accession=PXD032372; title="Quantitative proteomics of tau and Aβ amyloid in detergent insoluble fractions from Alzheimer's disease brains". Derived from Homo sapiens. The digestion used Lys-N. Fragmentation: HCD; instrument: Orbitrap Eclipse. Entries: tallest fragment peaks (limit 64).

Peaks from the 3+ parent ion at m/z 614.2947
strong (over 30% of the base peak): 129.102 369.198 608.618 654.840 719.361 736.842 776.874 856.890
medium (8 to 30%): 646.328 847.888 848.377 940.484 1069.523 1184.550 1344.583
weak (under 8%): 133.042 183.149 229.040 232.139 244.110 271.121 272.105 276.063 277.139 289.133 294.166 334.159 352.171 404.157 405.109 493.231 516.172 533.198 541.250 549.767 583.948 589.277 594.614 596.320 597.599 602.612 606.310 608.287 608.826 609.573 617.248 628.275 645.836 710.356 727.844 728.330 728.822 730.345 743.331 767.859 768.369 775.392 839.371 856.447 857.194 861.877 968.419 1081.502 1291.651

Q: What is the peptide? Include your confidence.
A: KC(+57.02)DEPILSNRSGDHRG (confidence 0.99)

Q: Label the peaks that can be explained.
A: 133.042: immonium C(cam) | 232.139: y2+ | 271.121: b2-H2O+ | 272.105: b2-NH3+ | 276.063: internal C(+57.02)D | 289.133: b2+ | 294.166: internal HR | 352.171: y3-NH3+ | 369.198: y3+ | 404.157: b3+ | 405.109: internal C(+57.02)DE | 493.231: y9++ | 516.172: b4-NH3+ | 533.198: b4+ | 541.250: y5+ | 549.767: y10++ | 606.310: y11++ | 608.287: parent-H2O+++ | 608.618: parent-NH3+++ | 628.275: y6+ | 645.836: y12-H2O++ | 646.328: y12-NH3++ | 654.840: y12++ | 710.356: y13-H2O++ | 719.361: y13++ | 727.844: b13-H2O++ | 728.330: b13-NH3++ | 736.842: b13++ | 743.331: b6+ | 767.859: y14-H2O++ | 768.369: y14-NH3++ | 776.874: y14++ | 847.888: y15-H2O++ | 848.377: y15-NH3++ | 856.890: y15++ | 968.419: y9-NH3+ | 1081.502: y10-NH3+ | 1291.651: y12-NH3+